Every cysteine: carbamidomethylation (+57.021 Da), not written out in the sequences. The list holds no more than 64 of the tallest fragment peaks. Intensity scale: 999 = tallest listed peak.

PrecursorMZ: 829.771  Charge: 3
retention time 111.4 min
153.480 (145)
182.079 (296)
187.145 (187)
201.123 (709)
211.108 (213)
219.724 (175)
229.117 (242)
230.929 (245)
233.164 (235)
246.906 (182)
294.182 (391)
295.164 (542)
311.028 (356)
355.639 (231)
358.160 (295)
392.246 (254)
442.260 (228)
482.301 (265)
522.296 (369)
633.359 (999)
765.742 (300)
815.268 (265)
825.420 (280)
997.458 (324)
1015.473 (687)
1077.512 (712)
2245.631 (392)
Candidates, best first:
1. EVEVLATITLNNLNDNTPLFEK: 60%
2. something else: 40%
What each peak is:
mz,ion
633.359,y_5
1077.512,y_9
229.117,b_2
358.160,b_3
211.108,b_2-18
201.123,a_2

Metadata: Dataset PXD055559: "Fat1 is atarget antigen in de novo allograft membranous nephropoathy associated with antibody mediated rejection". The sample was obtained from Homo sapiens. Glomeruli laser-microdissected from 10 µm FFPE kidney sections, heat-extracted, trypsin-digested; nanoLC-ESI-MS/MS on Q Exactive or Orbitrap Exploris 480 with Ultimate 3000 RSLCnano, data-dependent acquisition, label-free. Sample details: material: kidney allograft glomeruli (laser-microdissected, FFPE). The peptides result from digestion with trypsin.